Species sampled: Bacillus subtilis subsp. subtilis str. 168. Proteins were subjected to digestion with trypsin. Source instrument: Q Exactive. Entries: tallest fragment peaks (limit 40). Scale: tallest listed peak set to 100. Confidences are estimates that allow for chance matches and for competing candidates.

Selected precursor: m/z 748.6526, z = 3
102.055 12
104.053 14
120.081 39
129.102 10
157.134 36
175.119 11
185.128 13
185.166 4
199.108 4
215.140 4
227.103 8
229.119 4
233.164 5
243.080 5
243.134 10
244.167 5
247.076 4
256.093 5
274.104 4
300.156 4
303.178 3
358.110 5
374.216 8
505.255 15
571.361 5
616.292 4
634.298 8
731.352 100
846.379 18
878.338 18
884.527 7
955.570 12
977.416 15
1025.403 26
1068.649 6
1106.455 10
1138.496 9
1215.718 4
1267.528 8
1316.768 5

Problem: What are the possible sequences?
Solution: KMDENMEFLEMDPEMAQR
Posterior probability: 99%

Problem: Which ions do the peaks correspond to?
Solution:
102.055 imm E
104.053 imm M
120.081 imm F
175.119 y1
199.108 internal PE-CO
215.140 internal LE-CO
227.103 internal PE
243.134 internal LE
247.076 internal MD
303.178 y2
374.216 y3
505.255 y4
616.292 y5-H2O
634.298 y5
731.352 y6
846.379 y7
878.338 b7
977.416 y8
1025.403 b8
1106.455 y9
1138.496 b9
1267.528 b10

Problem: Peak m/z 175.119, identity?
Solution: m/z 175.119: y1, the last residue (R), charge 1+.

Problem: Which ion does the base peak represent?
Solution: The peak at m/z 731.352 is assigned to y6, which represents the last 6 residues (PEMAQR), charge 1+.

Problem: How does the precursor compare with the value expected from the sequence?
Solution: A theoretical m/z of 748.6528 puts the error at -0.3 ppm.

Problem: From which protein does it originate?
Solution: Vegetative protein 296 (sufC, P80866), residues 125 to 142.